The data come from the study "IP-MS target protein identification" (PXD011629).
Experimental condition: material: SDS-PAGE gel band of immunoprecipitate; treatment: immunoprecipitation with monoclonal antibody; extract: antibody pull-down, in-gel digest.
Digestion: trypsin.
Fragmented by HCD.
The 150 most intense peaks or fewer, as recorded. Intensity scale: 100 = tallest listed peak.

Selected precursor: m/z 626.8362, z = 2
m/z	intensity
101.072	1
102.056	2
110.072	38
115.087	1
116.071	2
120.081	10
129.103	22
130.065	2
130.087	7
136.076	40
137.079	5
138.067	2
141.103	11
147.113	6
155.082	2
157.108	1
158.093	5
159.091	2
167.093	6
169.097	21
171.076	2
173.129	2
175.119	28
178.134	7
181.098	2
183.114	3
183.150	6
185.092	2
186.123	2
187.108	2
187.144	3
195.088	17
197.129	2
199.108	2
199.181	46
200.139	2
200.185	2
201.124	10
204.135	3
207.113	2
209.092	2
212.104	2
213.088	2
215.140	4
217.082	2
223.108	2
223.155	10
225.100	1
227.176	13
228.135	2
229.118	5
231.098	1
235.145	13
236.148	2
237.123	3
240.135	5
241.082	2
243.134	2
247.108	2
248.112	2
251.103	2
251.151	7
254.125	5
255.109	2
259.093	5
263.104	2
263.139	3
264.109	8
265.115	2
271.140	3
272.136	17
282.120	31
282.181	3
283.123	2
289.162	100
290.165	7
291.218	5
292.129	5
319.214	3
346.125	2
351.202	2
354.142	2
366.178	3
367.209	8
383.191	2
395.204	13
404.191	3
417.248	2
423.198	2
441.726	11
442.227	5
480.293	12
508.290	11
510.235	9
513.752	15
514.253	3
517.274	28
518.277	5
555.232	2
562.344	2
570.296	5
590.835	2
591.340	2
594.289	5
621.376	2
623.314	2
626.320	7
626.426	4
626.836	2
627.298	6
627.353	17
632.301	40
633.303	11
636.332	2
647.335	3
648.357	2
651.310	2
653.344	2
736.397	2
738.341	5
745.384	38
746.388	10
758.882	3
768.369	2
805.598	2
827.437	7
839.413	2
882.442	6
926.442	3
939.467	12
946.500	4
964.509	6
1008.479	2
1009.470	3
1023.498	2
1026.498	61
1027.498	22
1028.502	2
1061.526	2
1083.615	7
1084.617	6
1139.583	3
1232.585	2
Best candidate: IISGHIDLDNR (99%)
Mods: none | Calculated mass: 1251.6571 Da | Mass error: +0.6 ppm | Backbone bonds with an ion: 10 of 10 | Precursor neutral mass: 1251.658 Da | Stretches of unproven order: none
Fragment annotation: 289.162 y2, 1026.498 y9, 199.181 a2, 632.301 y5, 110.072 immonium H, 745.384 y6, 282.120 int(SGH), 517.274 y4, 175.119 y1, 1027.498 y9 isotope, 272.136 y2-NH3, 195.088 int(GH), 513.752 y9++, 227.176 b2, 395.204 int(ISGH), 939.467 y8, 480.293 a5, 508.290 b5, 441.726 y7++, 633.303 y5 isotope, 223.155 int(HI-CO), 746.388 y6 isotope, 201.124 int(IS), 264.109 int(SGH-H2O), 251.151 int(HI), 290.165 y2 isotope, 882.442 y7, 964.509 b9, 167.093 int(GH-CO), 570.296 y10++, 518.277 y4 isotope, 158.093 y1-NH3, 229.118 int(ID), 442.227 y7++ isotope, 946.500 b9-H2O, 183.114 int(IS-H2O), 514.253 y9++ isotope, 1009.470 y9-NH3, 366.178 int(HID), 404.191 y3, 1139.583 y10, 626.836 parent++, 736.397 b7, 200.185 a2 isotope, 1008.479 y9-H2O, 283.123 int(SGH) isotope, 1028.502 y9 2nd isotope, 621.376 b6, 173.129 int(IS-CO), 423.198 int(GHID), 1061.526 b10-NH3, 265.115 int(SGH-H2O) isotope, 157.108 y1-H2O